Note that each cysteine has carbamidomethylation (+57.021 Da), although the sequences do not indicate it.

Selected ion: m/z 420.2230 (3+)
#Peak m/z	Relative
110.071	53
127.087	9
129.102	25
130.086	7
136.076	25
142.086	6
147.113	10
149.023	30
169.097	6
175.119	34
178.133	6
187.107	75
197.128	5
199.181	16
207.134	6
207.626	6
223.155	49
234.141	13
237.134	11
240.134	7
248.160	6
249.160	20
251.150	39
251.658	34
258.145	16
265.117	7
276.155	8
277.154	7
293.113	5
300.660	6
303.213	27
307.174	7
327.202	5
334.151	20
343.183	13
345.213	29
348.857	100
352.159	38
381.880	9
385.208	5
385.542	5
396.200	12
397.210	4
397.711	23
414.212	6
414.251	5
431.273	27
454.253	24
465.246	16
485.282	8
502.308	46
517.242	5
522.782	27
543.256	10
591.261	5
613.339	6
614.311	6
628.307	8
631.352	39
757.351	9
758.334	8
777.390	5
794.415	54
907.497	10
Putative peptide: DVHIYEAQKR [99%]
Mods: none; Chemical formula: C55H87N17O17; Theoretical neutral mass: 1257.6466 Da; Intensity explained: 76%; Stretches of unproven order: none
Annotation: 348.857 y8^3, 187.107 a2, 794.415 y6, 110.071 imm H, 223.155 int(HI-28), 502.308 y4, 251.150 int(HI), 631.352 y5, 352.159 b3, 175.119 y1, 251.658 y4^2, 431.273 y3, 522.782 y8^2, 303.213 y2, 136.076 imm Y, 454.253 y7^2, 397.711 y6^2, 334.151 b3-18, 249.160 int(IY-28), 465.246 b4, 237.134 int(VH), 543.256 int(HIYE), 907.497 y7, 381.880 y9^3, 757.351 b6, 485.282 y4-17, 628.307 b5, 265.117 int(YE-28), 307.174 y5-18^2, 277.154 int(IY), 414.212 int(HIY), 613.339 y5-18, 207.626 y3-17^2, 293.113 int(YE), 777.390 y6-17

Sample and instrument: Species sampled: Homo sapiens. Enzyme: trypsin. The peptide ions were fragmented by HCD.